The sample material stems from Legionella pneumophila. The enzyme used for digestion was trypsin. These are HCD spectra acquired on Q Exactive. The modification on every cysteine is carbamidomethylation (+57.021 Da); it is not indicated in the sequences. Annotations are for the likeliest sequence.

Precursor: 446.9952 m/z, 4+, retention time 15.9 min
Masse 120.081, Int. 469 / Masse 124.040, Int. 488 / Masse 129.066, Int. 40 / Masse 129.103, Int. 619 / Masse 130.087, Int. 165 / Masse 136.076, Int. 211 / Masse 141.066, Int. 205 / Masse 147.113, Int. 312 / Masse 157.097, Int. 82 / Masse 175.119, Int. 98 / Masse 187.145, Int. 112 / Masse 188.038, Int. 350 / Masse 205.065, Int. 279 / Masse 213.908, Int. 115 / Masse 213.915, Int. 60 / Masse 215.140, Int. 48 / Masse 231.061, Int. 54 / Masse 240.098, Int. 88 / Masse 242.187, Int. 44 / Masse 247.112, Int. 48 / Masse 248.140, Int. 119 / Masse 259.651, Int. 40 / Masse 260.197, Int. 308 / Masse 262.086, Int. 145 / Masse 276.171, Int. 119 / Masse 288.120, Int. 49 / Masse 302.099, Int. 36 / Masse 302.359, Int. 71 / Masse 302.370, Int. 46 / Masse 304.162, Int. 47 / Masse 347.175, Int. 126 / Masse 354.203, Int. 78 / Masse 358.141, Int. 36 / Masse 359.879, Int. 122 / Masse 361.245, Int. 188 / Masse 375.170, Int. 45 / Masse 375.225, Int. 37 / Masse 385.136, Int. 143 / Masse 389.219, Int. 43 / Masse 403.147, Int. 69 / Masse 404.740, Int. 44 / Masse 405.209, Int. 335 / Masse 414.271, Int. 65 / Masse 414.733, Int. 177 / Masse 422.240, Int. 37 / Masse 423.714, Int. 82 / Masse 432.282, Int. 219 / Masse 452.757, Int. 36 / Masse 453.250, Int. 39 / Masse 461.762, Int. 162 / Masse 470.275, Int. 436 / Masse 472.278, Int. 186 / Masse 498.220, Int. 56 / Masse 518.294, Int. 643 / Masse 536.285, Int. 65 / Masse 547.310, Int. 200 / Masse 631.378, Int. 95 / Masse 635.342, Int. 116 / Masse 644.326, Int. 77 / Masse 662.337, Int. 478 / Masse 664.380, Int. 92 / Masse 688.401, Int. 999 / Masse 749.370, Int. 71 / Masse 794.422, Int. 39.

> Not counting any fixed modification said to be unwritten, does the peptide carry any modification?
No modifications to list.

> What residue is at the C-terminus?
K = lysine.

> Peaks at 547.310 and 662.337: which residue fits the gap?
The gap amounts to 115.027; the matching residue is aspartate (D) at residue mass 115.027.

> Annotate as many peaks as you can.
129.103: y_1-H2O | 662.337: y_6 | 120.081: Imm-F | 470.275: b_8 2+ | 147.113: y_1 | 260.197: y_2 | 432.282: y_4 | 547.310: y_5 | 361.245: y_3 | 130.087: y_1-NH3 | 461.762: b_8-NH3 2+ | 276.171: b_2 | 423.714: y_8 2+ | 644.326: y_6-H2O | 749.370: y_7 | 403.147: int. DDAT | 414.271: y_4-H2O | 536.285: int. PPINN | 288.120: int. DAT | 404.740: b_7-NH3 2+ | 242.187: y_2-H2O | 422.240: int. PPIN | 302.099: int. DDA

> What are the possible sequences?
FKKPPINNPSDDATIK
Confidence in the match: 0.99
Next best: none

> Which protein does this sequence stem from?
DotD (dotD, O52183), residues 25 to 40; number of other genes with the same peptide: 2.

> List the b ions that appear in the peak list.
b2 and b8.

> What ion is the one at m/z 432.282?
The ion at m/z 432.282 is y_4, corresponding to the last 4 residues (ATIK), charge 1+.